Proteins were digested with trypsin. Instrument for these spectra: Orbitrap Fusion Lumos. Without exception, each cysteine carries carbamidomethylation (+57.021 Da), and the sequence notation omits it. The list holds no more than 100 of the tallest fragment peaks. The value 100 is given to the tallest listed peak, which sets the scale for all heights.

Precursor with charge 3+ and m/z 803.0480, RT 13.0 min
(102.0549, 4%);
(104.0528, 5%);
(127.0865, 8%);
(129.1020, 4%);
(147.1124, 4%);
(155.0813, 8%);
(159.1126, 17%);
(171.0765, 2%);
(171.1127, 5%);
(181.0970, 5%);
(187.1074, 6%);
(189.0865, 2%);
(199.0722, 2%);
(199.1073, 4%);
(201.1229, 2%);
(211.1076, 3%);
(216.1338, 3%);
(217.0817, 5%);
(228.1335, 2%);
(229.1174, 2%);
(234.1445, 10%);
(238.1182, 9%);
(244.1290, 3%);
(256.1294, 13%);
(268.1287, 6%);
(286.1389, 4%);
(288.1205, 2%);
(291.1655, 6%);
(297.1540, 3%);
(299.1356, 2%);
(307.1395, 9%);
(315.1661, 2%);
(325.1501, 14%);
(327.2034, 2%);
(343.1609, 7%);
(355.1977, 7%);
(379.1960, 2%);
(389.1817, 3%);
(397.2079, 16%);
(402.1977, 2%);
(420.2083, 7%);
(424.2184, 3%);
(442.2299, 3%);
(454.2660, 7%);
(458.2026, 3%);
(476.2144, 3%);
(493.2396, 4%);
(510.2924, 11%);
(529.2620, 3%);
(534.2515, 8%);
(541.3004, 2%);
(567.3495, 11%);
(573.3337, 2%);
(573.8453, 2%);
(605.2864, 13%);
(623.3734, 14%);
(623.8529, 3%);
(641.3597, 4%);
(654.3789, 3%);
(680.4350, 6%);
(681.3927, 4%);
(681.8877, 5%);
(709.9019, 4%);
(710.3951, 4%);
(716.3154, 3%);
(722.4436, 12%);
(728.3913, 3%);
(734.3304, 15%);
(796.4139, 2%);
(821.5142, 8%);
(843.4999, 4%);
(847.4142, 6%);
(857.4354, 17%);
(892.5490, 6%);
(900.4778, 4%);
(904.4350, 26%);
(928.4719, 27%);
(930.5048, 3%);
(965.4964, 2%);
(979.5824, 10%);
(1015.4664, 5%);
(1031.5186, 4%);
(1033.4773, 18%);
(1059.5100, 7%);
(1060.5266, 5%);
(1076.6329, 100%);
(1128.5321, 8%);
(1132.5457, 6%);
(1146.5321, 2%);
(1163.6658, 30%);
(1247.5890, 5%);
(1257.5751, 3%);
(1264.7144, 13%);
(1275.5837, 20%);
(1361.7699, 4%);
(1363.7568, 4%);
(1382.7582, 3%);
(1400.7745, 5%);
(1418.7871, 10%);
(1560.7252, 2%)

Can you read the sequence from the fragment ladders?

Taking the precursor at m/z 803.0480 with its charge of 3+, we get a neutral mass of 2406.122 Da.

With water plus a proton (19.018) as the starting point, the y ladder from the C-terminus reads:
y1 147.1124: +128.0946 = K
y2 234.1445: +87.0321 = S
y3 291.1655: +57.0210 = G
y4 420.2083: +129.0428 = E
y5 534.2515: +114.0432 = N
y6 605.2864: +71.0349 = A
y7 734.3304: +129.0440 = E
y8 847.4142: +113.0838 = L/I
y9 904.4350: +57.0208 = G
y10 1033.4773: +129.0423 = E
y11 1132.5457: +99.0684 = V
Step from the final y ion to the whole peptide (MH+): 1274.58 = a gap (residues unknown)

From the N-terminus, the b series, with one proton (1.007) as its origin:
b 641.3597: +640.3524 = a gap (residues unknown)
b 728.3913: +87.0316 = S
b 857.4354: +129.0441 = E
b 928.4719: +71.0365 = A
b 1059.5100: +131.0381 = M
b 1275.5837: +216.0737 = a mass that would fit D + T, or E + S
b 1560.7252: +285.1415 = a mass that would fit E + R, or V + W

So far the sequence reads <640.3524>SEAM<216.0737>VEGLEANEGSK, with masses in place of the unread parts. Each L may be isoleucine.

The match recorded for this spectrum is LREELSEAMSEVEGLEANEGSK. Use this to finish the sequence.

LREEL weighs 640.354, for the gap of 640.3524.
SE weighs 216.075, for the gap of 216.0737.
Peptide mass: 2406.122 Da (calculated).

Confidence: secure, 99%
Assignments:
102.0549	immonium E
104.0528	immonium M
127.0865	b2-NH3(2+)
129.1020	y1-H2O
147.1124	y1
216.1338	y2-H2O
234.1445	y2
256.1294	b4-NH3(2+)
268.1287	int(VEG-H2O)
286.1389	int(VEG)
288.1205	int(SEA)
291.1655	y3
402.1977	y4-H2O
420.2083	y4
534.2515	y5
605.2864	y6
641.3597	b5
716.3154	y7-H2O
728.3913	b6
734.3304	y7
847.4142	y8
857.4354	b7
900.4778	a8
904.4350	y9
928.4719	b8
1015.4664	y10-H2O
1031.5186	a9
1033.4773	y10
1059.5100	b9
1128.5321	b10-H2O
1132.5457	y11
1247.5890	a11
1257.5751	b11-H2O
1275.5837	b11
1560.7252	b14